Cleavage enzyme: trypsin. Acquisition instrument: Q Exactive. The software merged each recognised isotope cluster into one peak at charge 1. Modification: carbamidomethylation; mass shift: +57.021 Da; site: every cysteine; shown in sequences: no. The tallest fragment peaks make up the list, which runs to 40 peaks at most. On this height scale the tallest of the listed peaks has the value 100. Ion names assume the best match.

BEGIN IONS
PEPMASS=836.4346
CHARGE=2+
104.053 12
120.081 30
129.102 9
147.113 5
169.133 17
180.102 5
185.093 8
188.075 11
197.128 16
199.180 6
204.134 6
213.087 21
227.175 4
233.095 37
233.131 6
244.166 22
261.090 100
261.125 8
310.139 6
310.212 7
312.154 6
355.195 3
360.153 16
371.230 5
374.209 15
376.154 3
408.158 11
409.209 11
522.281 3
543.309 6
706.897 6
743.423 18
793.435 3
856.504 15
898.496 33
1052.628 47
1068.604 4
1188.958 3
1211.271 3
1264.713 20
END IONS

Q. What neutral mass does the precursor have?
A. Taking the proton mass 1.00728 off the m/z and then multiplying by 2 gives 1670.855 Da.

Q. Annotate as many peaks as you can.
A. 104.053 (immonium M); 120.081 (immonium F); 129.102 (y1-H2O); 147.113 (y1); 169.133 (PV-CO internal); 185.093 (PD-CO internal); 197.128 (PV internal); 213.087 (PD internal); 233.095 (a2); 244.166 (y2); 261.090 (b2); 310.139 (PDP internal); 310.212 (PVI internal); 312.154 (DPV internal); 355.195 (y3-H2O); 360.153 (FPD internal); 371.230 (SLAV internal); 408.158 (b3); 409.209 (PDPV internal); 543.309 (y5); 743.423 (y7); 856.504 (y8); 1052.628 (y10); 1264.713 (y12)

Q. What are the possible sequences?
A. MEFPDPVISLAVEPK
Conf.: 99%
Could also be: nothing close

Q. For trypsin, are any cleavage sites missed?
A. No missed cleavages.

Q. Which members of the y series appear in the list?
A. y1, y2, y5, y7, y8, y10 and y12.